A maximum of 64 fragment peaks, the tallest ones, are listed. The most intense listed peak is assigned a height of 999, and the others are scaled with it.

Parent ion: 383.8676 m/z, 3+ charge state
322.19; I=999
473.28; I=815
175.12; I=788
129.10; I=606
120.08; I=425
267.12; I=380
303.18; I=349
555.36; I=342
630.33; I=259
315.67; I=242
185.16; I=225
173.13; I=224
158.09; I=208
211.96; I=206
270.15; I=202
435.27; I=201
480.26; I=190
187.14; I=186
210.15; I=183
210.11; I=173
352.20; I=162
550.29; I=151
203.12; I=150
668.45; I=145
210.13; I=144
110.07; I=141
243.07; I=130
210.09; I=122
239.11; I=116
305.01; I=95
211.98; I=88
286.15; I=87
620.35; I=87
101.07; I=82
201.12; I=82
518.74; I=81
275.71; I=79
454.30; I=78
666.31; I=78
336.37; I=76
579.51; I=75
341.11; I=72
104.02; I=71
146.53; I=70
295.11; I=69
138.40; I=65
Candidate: IKDENDLFR, probability 50%; alternatively LKDENDLFR, probability 50%
Neutral mass: 1148.581 Da
Annotated peaks (best match): 120.08 (F immonium) | 158.09 (y1-17) | 175.12 (y1) | 322.19 (y2) | 435.27 (y3) | 550.29 (y4)

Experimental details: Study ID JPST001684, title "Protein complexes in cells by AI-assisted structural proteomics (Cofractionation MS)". The sample was taken from Bacillus subtilis subsp. subtilis str. 168. The sample: strain: 168. Proteins were subjected to digestion with trypsin. Data were collected on Q Exactive.